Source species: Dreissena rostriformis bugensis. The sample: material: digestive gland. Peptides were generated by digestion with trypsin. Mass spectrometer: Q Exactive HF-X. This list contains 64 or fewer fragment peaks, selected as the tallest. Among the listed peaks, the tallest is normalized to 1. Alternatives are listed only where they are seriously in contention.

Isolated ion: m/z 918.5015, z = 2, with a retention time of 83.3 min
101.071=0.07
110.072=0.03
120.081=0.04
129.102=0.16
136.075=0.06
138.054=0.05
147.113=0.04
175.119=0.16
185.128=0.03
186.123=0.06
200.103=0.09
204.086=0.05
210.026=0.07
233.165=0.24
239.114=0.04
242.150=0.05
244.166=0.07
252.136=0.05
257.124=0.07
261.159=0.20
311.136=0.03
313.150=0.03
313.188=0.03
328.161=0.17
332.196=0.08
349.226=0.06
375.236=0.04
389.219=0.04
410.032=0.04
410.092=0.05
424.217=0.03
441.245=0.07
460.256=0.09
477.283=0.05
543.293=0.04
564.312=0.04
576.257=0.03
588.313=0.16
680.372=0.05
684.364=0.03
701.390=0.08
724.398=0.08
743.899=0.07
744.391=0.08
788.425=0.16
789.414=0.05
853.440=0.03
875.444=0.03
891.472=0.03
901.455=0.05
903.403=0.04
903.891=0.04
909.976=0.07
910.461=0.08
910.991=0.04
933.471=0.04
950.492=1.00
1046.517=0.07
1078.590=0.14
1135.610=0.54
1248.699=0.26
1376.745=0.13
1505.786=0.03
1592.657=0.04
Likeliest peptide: FIAQQLGKPESYVTVR (confidence 99%)
Monoisotopic mass: 1834.9941 Da; Mass error: -3.1 ppm; Cleavages seen: 11 of 15; Protein match: L-dopachrome isomerase (DPMN_014726, A0A9D4S3R0); Position in protein: 26-41; Observed mass: 1834.988 Da; Order taken from the database: F1-I2, S11-V13, T14-V15
Fragment ions: 175.119 [y1], 375.236 [y3], 724.398 [y6], 853.440 [y7], 950.492 [y8], 1078.590 [y9], 1135.610 [y10], 1248.699 [y11], 1376.745 [y12], 788.425 [y14^2], 261.159 [b2], 332.196 [b3], 460.256 [b4], 588.313 [b5], 701.390 [b6], 933.471 [y8-17], 680.372 [y12-17^2], 743.899 [y13-18^2], 744.391 [y13-17^2], 684.364 [b6-17], 233.165 [a2], 185.128 [int(IA)], 186.123 [int(GK)], 200.103 [int(AQ)], 242.150 [int(QL)], 257.124 [int(QQ)], 313.188 [int(IAQ)], 328.161 [int(AQQ)], 441.245 [int(IAQQ)], 101.071 [imm. Q], 120.081 [imm. F], 136.075 [imm. Y]